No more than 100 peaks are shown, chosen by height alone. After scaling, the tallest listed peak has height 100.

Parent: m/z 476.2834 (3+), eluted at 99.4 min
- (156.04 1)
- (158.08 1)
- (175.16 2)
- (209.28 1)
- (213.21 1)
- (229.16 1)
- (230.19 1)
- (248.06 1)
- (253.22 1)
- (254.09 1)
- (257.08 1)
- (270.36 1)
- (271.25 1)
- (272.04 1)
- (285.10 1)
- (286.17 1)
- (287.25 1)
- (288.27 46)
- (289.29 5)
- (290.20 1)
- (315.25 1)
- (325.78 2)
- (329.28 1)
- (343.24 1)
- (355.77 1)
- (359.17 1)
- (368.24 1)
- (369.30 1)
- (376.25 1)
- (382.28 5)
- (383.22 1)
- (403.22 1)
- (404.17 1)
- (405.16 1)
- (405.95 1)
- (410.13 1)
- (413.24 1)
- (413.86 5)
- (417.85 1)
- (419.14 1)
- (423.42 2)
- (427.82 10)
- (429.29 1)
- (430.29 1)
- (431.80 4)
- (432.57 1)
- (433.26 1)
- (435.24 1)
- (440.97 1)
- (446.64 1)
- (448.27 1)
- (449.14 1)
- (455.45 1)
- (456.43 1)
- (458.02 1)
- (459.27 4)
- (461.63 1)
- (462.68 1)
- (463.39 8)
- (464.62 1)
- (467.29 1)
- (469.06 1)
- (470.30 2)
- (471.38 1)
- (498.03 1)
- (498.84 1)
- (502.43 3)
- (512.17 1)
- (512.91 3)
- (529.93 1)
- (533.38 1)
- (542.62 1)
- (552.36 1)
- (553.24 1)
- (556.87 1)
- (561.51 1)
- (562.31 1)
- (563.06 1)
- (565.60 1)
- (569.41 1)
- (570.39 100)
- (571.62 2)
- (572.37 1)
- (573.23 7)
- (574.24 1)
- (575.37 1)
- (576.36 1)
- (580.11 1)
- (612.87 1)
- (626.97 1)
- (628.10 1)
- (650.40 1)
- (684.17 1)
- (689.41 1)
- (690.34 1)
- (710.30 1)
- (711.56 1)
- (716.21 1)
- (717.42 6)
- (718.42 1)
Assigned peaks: 288.27 y2 +IR, 502.43 y4 +VD, 573.23 y5 +A, 717.42 b4, 427.82 b5++ +H, 463.39 b6++ +A, 512.91 b7++ +V, 570.39 b3 or b8++, 574.24 y5 iso1, 718.42 b4 iso1
Top candidate: [TMT6plex]-LINFHAVDIR (high)
Modifications: a TMT 6/10/11-plex tag on the N-terminus
Elemental formula: C63[13C]4H108N17[15N]O16
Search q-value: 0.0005
From protein: Adaptor protein complex 4 (AP-4) (PAPYR_6594, A0ABQ8UIN5)
Species: Paratrimastix pyriformis
Measured neutral mass: 1425.828 Da

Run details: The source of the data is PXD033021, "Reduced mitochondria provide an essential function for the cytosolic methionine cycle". Sample organism: Paratrimastix pyriformis. Experimental condition: material: cells; tmt channels: differential centrifugation subcellular fractions (LOPIT). Digestion protease: trypsin. Note that the data were acquired on Orbitrap Fusion with CID fragmentation. Fragment m/z values are accurate only to about 0.5.